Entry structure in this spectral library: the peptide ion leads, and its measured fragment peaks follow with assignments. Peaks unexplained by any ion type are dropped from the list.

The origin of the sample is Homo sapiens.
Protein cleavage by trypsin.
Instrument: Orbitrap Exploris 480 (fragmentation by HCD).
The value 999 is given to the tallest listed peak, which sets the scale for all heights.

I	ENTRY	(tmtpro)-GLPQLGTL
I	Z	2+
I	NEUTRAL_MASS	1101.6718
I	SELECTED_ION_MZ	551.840
m/e,RelativeIntensity,label
159.0767,84,internal-GT
171.1131,29,internal-LG
198.1242,32,internal-PQ-CO
215.1396,46,y2-H2O
226.1189,175,internal-PQ
233.1499,65,y2
272.1609,166,y3-H2O
305.2151,42,cleaved tag
334.2427,22,a1
362.2364,254,b1
447.3256,204,a2
475.3204,999,b2
572.3741,18,b3
672.4361,101,a4
700.4319,371,b4
//
Posterior probability: 95%

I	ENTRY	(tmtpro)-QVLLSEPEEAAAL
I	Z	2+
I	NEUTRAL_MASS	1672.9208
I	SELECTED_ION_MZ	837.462
m/e,RelativeIntensity,label
143.0817,157,internal-AA
199.1079,468,internal-EP-CO
227.1026,806,internal-EP
259.0927,210,internal-EE
305.2147,183,cleaved tag
356.1458,950,internal-EPE
427.1822,254,internal-PEEA
433.2734,460,b1
532.3416,763,b2
645.4259,999,b3
758.5090,783,b4
827.5347,229,b5-H2O
845.5433,187,b5
956.5761,329,b6-H2O
974.5827,683,b6
1200.6700,160,b8
//
Posterior probability: 99%

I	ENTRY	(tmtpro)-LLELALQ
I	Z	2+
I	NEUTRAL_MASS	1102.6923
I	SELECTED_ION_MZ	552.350
m/e,RelativeIntensity,label
147.0767,811,y1
305.2150,283,cleaved tag
390.3043,165,a1
418.2979,312,b1
531.3832,260,b2
660.4241,999,b3
773.5103,497,b4
844.5449,225,b5
//
Posterior probability: 99%

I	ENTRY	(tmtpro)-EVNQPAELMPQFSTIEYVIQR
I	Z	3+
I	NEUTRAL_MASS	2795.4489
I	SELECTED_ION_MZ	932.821
m/e,RelativeIntensity,label
169.0977,211,internal-PA
198.1242,102,internal-QP-CO
201.0881,100,internal-AE
226.1188,394,internal-QP
298.1404,368,internal-PAE
303.1782,90,y2
373.1877,160,internal-PQF
416.2598,84,y3
434.2573,402,b1
533.3270,272,b2
647.3683,290,b3
678.3949,135,y5
747.4317,123,a4
775.4274,999,b4
807.4376,159,y6
1072.5624,237,b7
1108.5992,113,y9
1255.6820,140,y10
1480.7881,379,y12
//
Posterior probability: 99%

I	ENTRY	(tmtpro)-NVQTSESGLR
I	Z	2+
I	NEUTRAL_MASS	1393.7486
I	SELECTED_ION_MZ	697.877
m/e,RelativeIntensity,label
112.0871,208,immonium R-NH3
158.0926,375,y1-NH3
175.1191,999,y1
271.1766,174,y2-NH3
305.2149,310,cleaved tag
415.2301,175,y4-NH3
419.2574,530,b1
432.2556,586,y4
490.3295,122,a2
518.3259,159,b2
646.3850,271,b3
648.3332,124,y6
749.3783,183,y7
877.4364,124,y8
976.5048,155,y9
1090.5408,128,b8-NH3
//
Posterior probability: 99%